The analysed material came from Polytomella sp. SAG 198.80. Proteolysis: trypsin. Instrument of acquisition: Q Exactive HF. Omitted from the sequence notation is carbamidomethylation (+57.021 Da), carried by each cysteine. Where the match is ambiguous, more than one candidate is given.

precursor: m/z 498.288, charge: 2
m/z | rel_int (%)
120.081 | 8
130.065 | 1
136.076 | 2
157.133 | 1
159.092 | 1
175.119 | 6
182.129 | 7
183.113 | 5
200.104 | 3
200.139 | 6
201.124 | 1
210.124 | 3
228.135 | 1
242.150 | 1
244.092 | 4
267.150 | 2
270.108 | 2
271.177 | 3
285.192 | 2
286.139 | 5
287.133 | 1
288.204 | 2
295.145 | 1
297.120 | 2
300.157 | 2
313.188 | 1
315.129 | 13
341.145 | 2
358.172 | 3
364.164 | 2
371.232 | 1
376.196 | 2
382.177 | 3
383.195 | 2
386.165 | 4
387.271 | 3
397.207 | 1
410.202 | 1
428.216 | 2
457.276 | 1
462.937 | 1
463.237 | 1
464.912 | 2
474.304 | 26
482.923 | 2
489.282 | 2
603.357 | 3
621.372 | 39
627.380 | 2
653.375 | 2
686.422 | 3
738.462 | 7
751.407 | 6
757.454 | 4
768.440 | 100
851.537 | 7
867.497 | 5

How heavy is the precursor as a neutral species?
Applying (m/z − 1.00728) × 2 yields 994.561 Da.

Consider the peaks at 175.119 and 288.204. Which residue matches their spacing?
Observed difference: 113.085. Matching residue: leucine or isoleucine (L/I). Residue mass: 113.084.

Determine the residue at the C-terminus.
Arginine, R.

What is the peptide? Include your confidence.
QVFFSVLR [0.99]

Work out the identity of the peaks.
175.119 y1 +R, 288.204 y2 +L, 387.271 y3 +V, 474.304 y4 +S, 621.372 y5 +F, 768.440 y6 +F, 228.135 b2 +QV, 271.177 y2-NH3, 457.276 y4-NH3, 603.357 y5-H2O, 751.407 y6-NH3, 210.124 b2-H2O, 200.139 a2, 489.282 p-H2O++, 267.150 internal-FF-CO, 295.145 internal-FF, 364.164 internal-FFS-H2O, 382.177 internal-FFS, 120.081 immonium F

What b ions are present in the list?
b2.

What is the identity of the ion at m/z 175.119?
At m/z 175.119 the ion is y1, which denotes the last residue (R), charge 1+.

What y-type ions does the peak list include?
y1, y2, y3, y4, y5 and y6.

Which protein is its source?
Phosphoenolpyruvate carboxylase (PPAR00522_LOCUS3346, A0A7S0Y925, Polytomella parva), residues 36 to 43.